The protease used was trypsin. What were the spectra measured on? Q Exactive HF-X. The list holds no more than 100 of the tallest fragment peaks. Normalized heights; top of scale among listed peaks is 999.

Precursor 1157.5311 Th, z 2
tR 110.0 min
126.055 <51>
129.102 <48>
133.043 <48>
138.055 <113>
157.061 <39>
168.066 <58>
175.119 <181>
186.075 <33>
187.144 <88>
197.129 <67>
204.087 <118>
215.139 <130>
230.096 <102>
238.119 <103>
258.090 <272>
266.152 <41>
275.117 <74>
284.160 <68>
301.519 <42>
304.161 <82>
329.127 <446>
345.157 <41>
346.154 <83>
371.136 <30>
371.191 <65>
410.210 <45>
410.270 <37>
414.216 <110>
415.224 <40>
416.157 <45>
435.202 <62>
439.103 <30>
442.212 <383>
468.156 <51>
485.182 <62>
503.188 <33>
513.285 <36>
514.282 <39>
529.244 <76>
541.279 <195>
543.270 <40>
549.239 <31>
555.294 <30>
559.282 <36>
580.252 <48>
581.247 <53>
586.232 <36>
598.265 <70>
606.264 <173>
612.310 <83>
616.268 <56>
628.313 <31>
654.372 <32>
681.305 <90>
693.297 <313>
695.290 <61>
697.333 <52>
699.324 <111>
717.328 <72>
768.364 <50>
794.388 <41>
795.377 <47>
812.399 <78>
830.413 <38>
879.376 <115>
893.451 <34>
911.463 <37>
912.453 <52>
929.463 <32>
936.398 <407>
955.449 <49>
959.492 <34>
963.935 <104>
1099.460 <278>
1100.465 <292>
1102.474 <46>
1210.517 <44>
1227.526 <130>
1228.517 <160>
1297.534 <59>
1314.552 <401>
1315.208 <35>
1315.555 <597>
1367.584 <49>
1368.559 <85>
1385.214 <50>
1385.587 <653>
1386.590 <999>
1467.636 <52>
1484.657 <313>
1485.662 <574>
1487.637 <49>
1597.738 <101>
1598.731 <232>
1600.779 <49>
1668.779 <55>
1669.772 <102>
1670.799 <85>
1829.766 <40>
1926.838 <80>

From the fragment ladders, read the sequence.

The precursor ion (m/z 1157.5311, charge 2+) has a neutral mass of 2313.048 Da.

For the y series, read from the C-terminus and start from water plus a proton (19.018):
y1 175.119: +156.101 = R
y2 304.161: +129.042 = E
y3 435.202: +131.041 = M
y4 549.239: +114.037 = N
y5 606.264: +57.025 = G
y6 693.297: +87.033 = S
y7 879.376: +186.079 = W
y8 936.398: +57.022 = G
y9 1099.460: +163.062 = Y
y10 1227.526: +128.066 = Q
y11 1314.552: +87.026 = S
y12 1385.587: +71.035 = A
y13 1484.657: +99.070 = V
y14 1597.738: +113.081 = L/I
y15 1668.779: +71.041 = A
The whole peptide (MH+) lies 645.28 above the last y ion, matching residues left unassigned

Starting from a proton (1.007), the b series reads from the N-terminus:
b2 215.139: +214.132 = a gap (could be L/I + T, in either order)
b? 717.328: +502.189 = residues left unassigned
b? 830.413: +113.085 = L/I

Given the precursor mass, the b ion at 215.139 and the y ion at 1668.779 break bonds that are 431.14 apart: residues left unassigned

Reading, N- to C-terminus: [214.132 Da][431.14 Da]ALVASQYGWSGNMER (unresolved stretches are given as masses). Leu and Ile weigh the same, so both are written L.

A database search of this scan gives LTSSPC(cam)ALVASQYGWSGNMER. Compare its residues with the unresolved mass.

The gap of 214.132 is LT, calculated 214.132.
The gap of 431.14 is SSPC(cam), calculated 431.147.
The whole peptide comes to 2313.052 Da, against 2313.048 measured.

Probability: 99%
Marked peaks: {"1386.590": "y12+ iso1", "1385.587": "y12+", "1315.555": "y11+ iso1", "329.127": "internal-PC(cam)A", "936.398": "y8+", "1314.552": "y11+", "442.212": "internal-PC(cam)AL", "1484.657": "y13+", "693.297": "y6+", "1100.465": "y9+ iso1", "1099.460": "y9+", "541.279": "internal-PC(cam)ALV", "175.119": "y1+", "606.264": "y5+", "1227.526": "y10+", "215.139": "b2+", "879.376": "y7+", "1669.772": "y15+ iso1", "1597.738": "y14+", "187.144": "a2+", "1368.559": "y12-NH3+", "304.161": "y2+", "812.399": "b8-H2O+", "717.328": "b7+", "284.160": "b3-H2O+", "197.129": "b2-H2O+", "371.191": "b4-H2O+", "435.202": "y3+", "1297.534": "y11-NH3+", "1668.779": "y15+", "1467.636": "y13-NH3+", "1367.584": "y12-H2O+", "133.043": "imm C(cam)", "416.157": "internal-SPC(cam)A", "345.157": "internal-C(cam)AL", "830.413": "b8+", "911.463": "b9-H2O+", "549.239": "y4+"}